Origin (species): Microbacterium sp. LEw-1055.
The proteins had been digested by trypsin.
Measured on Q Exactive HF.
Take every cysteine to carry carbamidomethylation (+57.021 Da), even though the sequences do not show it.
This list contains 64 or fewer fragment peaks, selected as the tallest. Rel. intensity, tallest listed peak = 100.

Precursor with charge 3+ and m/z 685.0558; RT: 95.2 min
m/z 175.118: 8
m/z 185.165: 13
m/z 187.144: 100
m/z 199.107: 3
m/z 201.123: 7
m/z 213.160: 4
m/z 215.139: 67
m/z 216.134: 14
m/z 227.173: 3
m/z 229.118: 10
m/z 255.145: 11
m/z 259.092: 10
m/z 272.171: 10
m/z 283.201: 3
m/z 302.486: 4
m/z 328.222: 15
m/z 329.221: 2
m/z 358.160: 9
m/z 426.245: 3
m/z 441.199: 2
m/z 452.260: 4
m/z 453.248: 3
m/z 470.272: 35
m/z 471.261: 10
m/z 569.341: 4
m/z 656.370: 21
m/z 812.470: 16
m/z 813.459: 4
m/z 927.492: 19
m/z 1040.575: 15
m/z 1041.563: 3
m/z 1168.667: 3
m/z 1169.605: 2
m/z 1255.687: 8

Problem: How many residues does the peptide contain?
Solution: Residue count: 19.

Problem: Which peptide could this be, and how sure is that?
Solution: TLIVEELSKIDGVSVPTPR [99%]

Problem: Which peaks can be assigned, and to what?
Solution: y1 = 175.118, internal IV-CO = 185.165, a2 = 187.144, internal PT = 199.107, internal LS = 201.123, internal IV = 213.160, b2 = 215.139, internal SK = 216.134, internal VE = 229.118, y2-NH3 = 255.145, internal EE = 259.092, y2 = 272.171, b3 = 328.222, internal LSK = 329.221, internal VEE = 358.160, y4-H2O = 452.260, y4-NH3 = 453.248, y4 = 470.272, y5 = 569.341, y6 = 656.370, y8 = 812.470, y9 = 927.492, y10 = 1040.575, y11 = 1168.667, y12 = 1255.687

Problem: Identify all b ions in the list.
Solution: b2 and b3.

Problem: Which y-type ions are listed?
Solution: y1, y2, y4, y5, y6, y8, y9, y10, y11 and y12.

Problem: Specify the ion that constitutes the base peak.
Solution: The peak at m/z 187.144 is a2: the first 2 residues (TL), charge 1+, minus CO.

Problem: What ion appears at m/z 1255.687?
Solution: The signal at m/z 1255.687 corresponds to y12, namely the last 12 residues (SKIDGVSVPTPR), charge 1+.